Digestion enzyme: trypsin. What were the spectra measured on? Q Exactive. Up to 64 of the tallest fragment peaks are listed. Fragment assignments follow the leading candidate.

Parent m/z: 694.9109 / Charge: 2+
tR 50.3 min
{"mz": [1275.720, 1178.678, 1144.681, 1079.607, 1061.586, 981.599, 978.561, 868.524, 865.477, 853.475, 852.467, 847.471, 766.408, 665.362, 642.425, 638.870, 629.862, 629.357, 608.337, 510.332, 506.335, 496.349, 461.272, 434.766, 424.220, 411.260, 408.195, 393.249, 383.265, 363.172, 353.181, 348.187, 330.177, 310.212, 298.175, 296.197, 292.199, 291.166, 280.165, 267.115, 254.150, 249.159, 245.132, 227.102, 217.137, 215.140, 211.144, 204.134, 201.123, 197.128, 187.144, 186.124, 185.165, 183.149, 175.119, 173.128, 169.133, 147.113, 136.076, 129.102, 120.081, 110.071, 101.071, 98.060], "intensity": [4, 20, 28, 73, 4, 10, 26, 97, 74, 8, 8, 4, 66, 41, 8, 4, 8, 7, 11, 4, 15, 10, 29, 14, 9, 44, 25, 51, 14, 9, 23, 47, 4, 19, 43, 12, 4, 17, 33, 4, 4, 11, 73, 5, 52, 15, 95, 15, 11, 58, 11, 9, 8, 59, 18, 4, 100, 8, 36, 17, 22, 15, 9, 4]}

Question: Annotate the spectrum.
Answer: {"imm(F)": 120.08, "y1-H2O": 129.10, "y1": 147.11, "PV-CO internal": 169.13, "VT-CO internal": 173.13, "a2": 183.15, "y2-H2O": 186.12, "TI-CO internal": 187.14, "PV internal": 197.13, "VT internal": 201.12, "y2": 204.13, "b2": 211.14, "TI internal": 215.14, "PVT-H2O internal": 280.17, "y3": 291.17, "b3-H2O": 292.20, "PVT internal": 298.18, "b3": 310.21, "y4-H2O": 330.18, "y4": 348.19, "a4": 383.27, "b4-H2O": 393.25, "b4": 411.26, "y5": 461.27, "b5-H2O": 506.34, "PVTIV internal": 510.33, "y6": 608.34, "y13-H2O^2+": 629.36, "y13-H2O^2+ iso1": 629.86, "y7": 665.36, "y8": 766.41, "y9-H2O": 847.47, "y9": 865.48, "y10": 978.56, "y11": 1079.61, "y12": 1178.68, "y13": 1275.72}

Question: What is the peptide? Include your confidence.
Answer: LPVTIVTGFLGSGK (prob. 99%)

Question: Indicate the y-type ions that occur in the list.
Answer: y1, y2, y3, y4, y5, y6, y7, y8, y9, y10, y11, y12 and y13.

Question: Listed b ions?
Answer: b2, b3 and b4.